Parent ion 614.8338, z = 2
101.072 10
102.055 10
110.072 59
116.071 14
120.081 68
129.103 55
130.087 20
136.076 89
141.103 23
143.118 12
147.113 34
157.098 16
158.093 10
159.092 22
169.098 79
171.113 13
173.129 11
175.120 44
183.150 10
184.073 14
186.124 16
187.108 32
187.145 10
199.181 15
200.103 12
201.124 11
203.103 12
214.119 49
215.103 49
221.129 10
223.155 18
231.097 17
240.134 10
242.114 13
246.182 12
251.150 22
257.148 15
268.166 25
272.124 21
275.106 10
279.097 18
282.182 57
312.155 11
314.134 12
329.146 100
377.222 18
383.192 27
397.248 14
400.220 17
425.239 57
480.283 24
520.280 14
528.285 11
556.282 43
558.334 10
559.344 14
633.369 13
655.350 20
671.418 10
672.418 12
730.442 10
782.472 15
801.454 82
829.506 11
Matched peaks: {"147.113": "y1", "246.182": "y2", "377.222": "y3", "520.280": "y4", "633.369": "y5", "801.454": "y7", "214.119": "b3", "329.146": "b4", "129.103": "y1-18", "130.087": "y1-17", "186.124": "a3", "268.166": "int VPA", "272.124": "int GVD", "282.182": "int PAL", "312.155": "int DVP", "383.192": "int DVPA", "425.239": "int PALE[+14.0157]", "556.282": "int PALE[+14.0157]M", "655.350": "int PALE[+14.0157]MV"}
Proposed peptide: GGVDVPALE[+14.0157]MVK
Probability correct: 0.90
Elemental formula: C54H93N13O17S
Error: -0.2 ppm
Bond coverage: 8 of 11
Taxon: Neurospora crassa
Order not fixed by the main ion series: G1-V3, P6-A7

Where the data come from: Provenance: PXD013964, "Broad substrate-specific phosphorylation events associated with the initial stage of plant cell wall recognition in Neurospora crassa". The sample is from Neurospora crassa. Sample conditions: strain: FGSC 2489; genotype: wild type; medium: Vogel's salts, pre-grown on 2% sucrose; treatment: D-galacturonic acid + L-rhamnose; dose: 1 mM each; time: 2 minute. The protease used was trypsin. Mass spectrometer: Q Exactive.